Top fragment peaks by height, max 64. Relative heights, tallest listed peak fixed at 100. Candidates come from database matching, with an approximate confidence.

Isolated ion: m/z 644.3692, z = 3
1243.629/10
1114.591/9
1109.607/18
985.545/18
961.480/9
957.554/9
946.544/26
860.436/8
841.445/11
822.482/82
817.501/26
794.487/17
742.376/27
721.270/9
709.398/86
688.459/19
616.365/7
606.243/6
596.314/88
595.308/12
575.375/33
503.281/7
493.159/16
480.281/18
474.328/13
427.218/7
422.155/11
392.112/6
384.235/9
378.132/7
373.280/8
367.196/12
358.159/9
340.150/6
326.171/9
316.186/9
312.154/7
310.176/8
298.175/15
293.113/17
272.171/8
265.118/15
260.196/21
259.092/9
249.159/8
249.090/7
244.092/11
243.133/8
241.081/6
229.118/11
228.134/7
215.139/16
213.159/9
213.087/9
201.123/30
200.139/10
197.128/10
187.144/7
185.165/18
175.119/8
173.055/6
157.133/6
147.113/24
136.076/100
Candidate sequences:
1. NLRPDILYEEITTLLK (confidence 99%)
Mods: none; Elemental formula: C88H147N21O27; Monoisotopic mass: 1930.0775 Da; Precursor mass error: +4.3 ppm; Matched intensity: 75%; Protein match: UDP-N-acetylglucosamine--N-acetylmuramyl-(pentapeptide) pyrophosphoryl-undecaprenol N-acetylglucosamine transferase (murG, A3DE27); Residues: 316-331
Labelled peaks: immonium Y 136.076 | b5 596.314 | b6 709.398 | b7 822.482 | y5 575.375 | int(DI-CO) 201.123 | y8 946.544 | y7 817.501 | y1 147.113 | y2 260.196 | y6 688.459 | y9 1109.607 | b8 985.545 | a7 794.487 | int(YE) 293.113 | int(IT) 215.139 | int(ITT-H2O) 298.175 | int(YE-CO) 265.118 | y4 474.328 | int(DI) 229.118 | int(YEE) 422.155 | int(IT-H2O) 197.128 | a2 200.139 | b10 1243.629 | b3 384.235 | b9 1114.591 | int(PD) 213.087 | int(PDI) 326.171 | int(ITT) 316.186 | int(EE) 259.092 | a8 957.554 | int(EI) 243.133 | y3 373.280 | b2 228.134 | y3++ 187.144 | int(EE-H2O) 241.081

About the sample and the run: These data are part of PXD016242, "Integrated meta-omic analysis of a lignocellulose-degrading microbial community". Conditions of this sample: organism: SEM1b microbial consortium (Ruminiclostridium thermocellum, Coprothermobacter proteolyticus, Methanothermobacter thermautotrophicus and others); material: cells from culture; medium: spruce cellulose medium; time: 18 h. The protease here was trypsin. The instrument in this experiment was Q Exactive; ions were fragmented by HCD.